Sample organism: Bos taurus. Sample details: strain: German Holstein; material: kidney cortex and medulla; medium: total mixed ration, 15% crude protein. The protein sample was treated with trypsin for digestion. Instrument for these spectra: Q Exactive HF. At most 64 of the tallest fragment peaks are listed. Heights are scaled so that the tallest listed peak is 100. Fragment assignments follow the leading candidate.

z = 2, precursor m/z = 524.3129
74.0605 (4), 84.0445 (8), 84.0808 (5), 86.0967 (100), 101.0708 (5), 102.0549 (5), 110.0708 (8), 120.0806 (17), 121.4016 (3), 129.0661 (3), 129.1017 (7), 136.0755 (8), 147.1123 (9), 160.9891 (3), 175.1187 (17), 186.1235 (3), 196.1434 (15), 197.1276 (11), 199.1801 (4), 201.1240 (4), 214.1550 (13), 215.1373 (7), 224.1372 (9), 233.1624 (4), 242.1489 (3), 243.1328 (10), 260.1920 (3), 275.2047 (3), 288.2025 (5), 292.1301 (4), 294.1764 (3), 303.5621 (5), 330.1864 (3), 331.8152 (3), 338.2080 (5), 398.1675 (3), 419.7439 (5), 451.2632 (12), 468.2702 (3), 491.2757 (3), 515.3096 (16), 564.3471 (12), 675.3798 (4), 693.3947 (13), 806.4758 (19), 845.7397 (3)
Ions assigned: 175.1187 (y1 +R); 288.2025 (y2 +L); 451.2632 (y3 +Y); 564.3471 (y4 +L); 693.3947 (y5 +E); 806.4758 (y6 +L); 242.1489 (b2 +QL); 675.3798 (y5-H2O); 224.1372 (b2-H2O); 338.2080 (b3-NH3); 101.0708 (a1); 214.1550 (a2); 515.3096 (precursor-H2O++); 215.1373 (internal-LE-CO); 243.1328 (internal-LE); 84.0445 (E-H2O immonium); 86.0967 (L/I immonium); 102.0549 (E immonium); 136.0755 (Y immonium)
Interpretation: QLLELYLR
Assignment confidence: almost certain, 99%
Other possibilities: none in contention
Formula: C49H82N12O13; Precursor error: -1.1 ppm; Bond coverage: 6 of 7; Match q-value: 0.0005; Protein match: DNA fragmentation factor subunit alpha (DFFA, Q0VC37); Residues: 189-196; Measured neutral mass: 1046.611 Da; Order taken from the database: Q1-L2